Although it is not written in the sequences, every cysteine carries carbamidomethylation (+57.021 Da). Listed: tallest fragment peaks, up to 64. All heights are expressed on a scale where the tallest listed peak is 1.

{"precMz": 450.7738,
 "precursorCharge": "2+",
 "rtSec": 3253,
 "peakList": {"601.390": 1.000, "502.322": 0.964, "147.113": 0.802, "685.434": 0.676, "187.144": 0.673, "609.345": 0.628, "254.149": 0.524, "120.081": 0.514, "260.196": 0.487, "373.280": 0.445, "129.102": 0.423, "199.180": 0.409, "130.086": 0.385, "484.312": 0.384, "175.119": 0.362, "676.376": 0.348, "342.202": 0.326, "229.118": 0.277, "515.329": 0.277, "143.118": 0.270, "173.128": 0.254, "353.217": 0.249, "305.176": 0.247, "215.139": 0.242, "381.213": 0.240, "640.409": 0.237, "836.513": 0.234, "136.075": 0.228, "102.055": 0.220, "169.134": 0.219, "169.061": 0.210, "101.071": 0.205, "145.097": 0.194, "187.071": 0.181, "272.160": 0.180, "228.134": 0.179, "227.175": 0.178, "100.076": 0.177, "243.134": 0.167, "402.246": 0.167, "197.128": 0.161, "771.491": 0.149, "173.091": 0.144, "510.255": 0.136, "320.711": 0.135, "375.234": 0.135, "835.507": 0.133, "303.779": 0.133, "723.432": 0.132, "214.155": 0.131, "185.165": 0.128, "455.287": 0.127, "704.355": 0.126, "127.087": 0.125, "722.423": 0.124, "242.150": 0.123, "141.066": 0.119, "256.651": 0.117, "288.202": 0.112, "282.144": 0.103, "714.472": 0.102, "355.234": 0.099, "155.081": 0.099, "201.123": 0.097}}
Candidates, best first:
- EGIVELLK (prob. 99%)
Mods: none
Elemental formula: C41H73N9O13
Calculated mass: 899.5328 Da
Mass error: +0.3 ppm
Explained intensity: 40%
Order taken from the database: none
Fragment matches: 147.113 [y1], 260.196 [y2], 373.280 [y3], 502.322 [y4], 601.390 [y5], 714.472 [y6], 771.491 [y7], 187.071 [b2], 129.102 [y1-18], 130.086 [y1-17], 484.312 [y4-18], 169.061 [b2-18], 282.144 [b3-18], 381.213 [b4-18], 510.255 [b5-18], 102.055 [a1], 272.160 [a3], 342.202 [IVE internal], 455.287 [IVEL internal]

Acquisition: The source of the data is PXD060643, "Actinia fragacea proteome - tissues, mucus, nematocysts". The sample originates from Actinia fragacea. The protein sample was treated with trypsin for digestion. The mass spectrometer used for acquisition was Q Exactive HF.